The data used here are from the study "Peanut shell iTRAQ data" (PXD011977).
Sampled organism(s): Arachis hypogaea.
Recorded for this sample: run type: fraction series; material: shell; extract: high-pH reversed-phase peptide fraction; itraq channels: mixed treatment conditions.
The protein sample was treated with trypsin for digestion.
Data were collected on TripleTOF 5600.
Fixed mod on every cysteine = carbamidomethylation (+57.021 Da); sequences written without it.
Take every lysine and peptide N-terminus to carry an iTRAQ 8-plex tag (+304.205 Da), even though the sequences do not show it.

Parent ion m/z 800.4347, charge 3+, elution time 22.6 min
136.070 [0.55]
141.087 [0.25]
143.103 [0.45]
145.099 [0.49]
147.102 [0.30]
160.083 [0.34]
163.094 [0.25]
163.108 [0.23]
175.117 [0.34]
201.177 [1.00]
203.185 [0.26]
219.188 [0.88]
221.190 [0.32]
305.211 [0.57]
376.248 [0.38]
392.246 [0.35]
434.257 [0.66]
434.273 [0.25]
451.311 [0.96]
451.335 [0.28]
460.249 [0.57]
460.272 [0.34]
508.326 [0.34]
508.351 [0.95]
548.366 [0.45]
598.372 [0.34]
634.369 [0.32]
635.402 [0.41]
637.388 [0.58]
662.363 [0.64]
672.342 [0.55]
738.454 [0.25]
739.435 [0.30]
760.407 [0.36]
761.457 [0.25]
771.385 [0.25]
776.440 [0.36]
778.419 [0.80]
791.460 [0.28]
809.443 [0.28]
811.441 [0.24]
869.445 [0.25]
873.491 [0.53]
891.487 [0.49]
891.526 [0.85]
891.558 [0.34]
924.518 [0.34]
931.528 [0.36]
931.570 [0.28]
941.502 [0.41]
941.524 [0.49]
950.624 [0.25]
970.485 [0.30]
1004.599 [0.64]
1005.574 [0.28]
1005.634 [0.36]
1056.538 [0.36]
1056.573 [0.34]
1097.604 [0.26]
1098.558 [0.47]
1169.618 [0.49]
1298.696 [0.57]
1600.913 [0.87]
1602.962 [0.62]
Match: SLEGSLLNGSAAADATEGK
Estimated probability: 90%
Other possibilities: none close
Formula: C87[13C]14H171N27[15N]2O37
Calculated mass: 2398.2801 Da
Explained intensity: 23%
Backbone bonds with an ion: 7 of 18
Protein match: YTH domain-containing family protein (Ahy_A06g029265, A0A445CSR0)
Protein positions: 641-659
Species: Arachis hypogaea
Observed mass: 2398.282 Da
Fragment assignments: 451.311 y1 | 637.388 y3 | 811.441 y14 2+ | 392.246 b1 | 634.369 b3 | 778.419 b5 | 891.526 b6 | 1004.599 b7 | 791.460 y5-H2O | 760.407 b5-H2O | 873.491 b6-H2O | 305.211 whole tag